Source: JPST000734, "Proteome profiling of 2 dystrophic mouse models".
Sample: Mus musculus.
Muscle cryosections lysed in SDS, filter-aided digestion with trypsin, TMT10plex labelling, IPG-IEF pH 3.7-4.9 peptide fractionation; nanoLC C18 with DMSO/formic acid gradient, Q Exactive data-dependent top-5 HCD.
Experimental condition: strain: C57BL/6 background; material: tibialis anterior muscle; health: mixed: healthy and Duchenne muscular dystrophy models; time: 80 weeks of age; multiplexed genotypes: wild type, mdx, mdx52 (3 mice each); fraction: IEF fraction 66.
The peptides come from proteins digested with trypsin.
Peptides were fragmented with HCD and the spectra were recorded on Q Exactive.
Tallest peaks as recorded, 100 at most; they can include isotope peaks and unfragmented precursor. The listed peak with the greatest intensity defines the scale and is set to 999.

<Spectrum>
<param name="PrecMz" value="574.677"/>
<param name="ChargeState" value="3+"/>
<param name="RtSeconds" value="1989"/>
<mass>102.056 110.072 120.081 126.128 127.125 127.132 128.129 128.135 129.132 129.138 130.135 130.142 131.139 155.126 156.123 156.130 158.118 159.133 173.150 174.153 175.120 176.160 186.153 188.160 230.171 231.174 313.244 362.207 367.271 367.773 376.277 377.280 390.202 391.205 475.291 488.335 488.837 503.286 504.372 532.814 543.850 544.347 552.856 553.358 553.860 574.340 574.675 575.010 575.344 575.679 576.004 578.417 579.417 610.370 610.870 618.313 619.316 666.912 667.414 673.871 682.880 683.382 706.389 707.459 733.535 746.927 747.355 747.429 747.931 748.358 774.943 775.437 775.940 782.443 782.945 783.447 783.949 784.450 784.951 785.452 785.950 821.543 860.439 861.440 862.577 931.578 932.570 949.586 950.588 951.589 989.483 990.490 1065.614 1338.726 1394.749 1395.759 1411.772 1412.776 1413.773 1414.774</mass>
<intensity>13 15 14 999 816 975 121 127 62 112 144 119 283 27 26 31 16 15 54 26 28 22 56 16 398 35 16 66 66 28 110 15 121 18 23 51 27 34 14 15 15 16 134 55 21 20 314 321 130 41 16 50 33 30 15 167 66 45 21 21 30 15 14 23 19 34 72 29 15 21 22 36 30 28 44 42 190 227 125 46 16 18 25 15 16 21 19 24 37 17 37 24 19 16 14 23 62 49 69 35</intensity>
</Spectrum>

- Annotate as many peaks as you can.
  376.28 y1 +K[TMT6plex], 733.54 y2 +K[TMT6plex], 367.27 y2++, 862.58 y3 +E, 488.34 y4++ +I, 552.86 y5++ +E, 610.37 y6++ +D, 666.91 y7++ +L, 390.20 b1 +[TMT6plex]-C[Carbamidomethyl], 503.29 b2 +L, 618.31 b3 +D, 747.36 b4 +E, 860.44 b5 +I, 989.48 b6 +E, 673.87 b7++ +K[TMT6plex], 543.85 y5-H2O++, 544.35 y5-NH3++, 362.21 a1, 475.29 a2, 574.68 prec+++, 102.06 imm(E), 230.17 intact tag, 126.13 reporter ion, 127.13 reporter ion, 127.13 reporter ion, 128.13 reporter ion, 128.14 reporter ion, 129.13 reporter ion, 129.14 reporter ion, 130.14 reporter ion, 130.14 reporter ion, 131.14 reporter ion, 231.17 intact tag M+1, 367.77 y2++ M+1, 377.28 y1 M+1, 391.21 b1 M+1, 488.84 y4++ M+1, 553.36 y5++ M+1, 553.86 y5++ M+2, 575.01 prec+++ M+1, 575.34 prec+++ M+2, 575.68 prec+++ M+3, 610.87 y6++ M+1, 619.32 b3 M+1, 667.41 y7++ M+1, 748.36 b4 M+1, 861.44 b5 M+1, 990.49 b6 M+1

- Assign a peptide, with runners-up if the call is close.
  [TMT6plex]-C[Carbamidomethyl]LDEIEK[TMT6plex]K[TMT6plex] (99%)

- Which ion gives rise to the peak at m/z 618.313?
  The signal at m/z 618.313 is annotated b3: the first 3 residues (CLD), charge 1+.

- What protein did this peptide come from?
  Dystrophin (Dmd, P11531), residues 1894 to 1901.

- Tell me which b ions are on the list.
  b1, b2, b3, b4, b5, b6 and b7.